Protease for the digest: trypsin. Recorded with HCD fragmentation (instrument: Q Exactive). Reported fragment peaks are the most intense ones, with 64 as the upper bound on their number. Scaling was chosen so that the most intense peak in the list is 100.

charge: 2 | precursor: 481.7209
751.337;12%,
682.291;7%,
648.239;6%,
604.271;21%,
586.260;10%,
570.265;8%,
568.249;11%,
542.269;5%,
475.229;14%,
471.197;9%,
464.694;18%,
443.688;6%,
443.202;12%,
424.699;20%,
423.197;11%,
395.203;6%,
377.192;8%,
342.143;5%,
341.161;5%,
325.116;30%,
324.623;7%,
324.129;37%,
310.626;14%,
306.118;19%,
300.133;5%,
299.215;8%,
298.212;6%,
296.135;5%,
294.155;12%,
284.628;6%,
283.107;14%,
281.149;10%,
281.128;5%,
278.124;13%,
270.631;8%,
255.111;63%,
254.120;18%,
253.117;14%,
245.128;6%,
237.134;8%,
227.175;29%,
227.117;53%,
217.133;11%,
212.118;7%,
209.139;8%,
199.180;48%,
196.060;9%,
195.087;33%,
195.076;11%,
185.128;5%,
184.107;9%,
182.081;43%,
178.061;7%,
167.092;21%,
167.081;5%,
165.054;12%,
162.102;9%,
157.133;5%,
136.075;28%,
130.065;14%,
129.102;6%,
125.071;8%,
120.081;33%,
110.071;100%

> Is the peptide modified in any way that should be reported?
No modification to report.

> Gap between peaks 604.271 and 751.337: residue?
The step is 147.066; phenylalanine (F) has residue mass 147.068 and matches it.

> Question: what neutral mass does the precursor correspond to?
Applying (m/z − 1.00728) × 2 yields 961.427 Da.

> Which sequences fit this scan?
NPFEGHVY - confident

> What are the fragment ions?
imm H = 110.071; imm F = 120.081; imm Y = 136.075; y1 = 182.081; a2 = 184.107; b2-NH3 = 195.076; y2 = 281.149; int. GHV = 294.155; int. EGH-H2O = 306.118; int. EGH = 324.129; b3-H2O = 341.161; b3-NH3 = 342.143; int. EGHV = 423.197; y7++ = 424.699; int. FEGH = 471.197; y4 = 475.229; int. PFEGH = 568.249; y5-H2O = 586.260; y5 = 604.271; b6 = 682.291; y6 = 751.337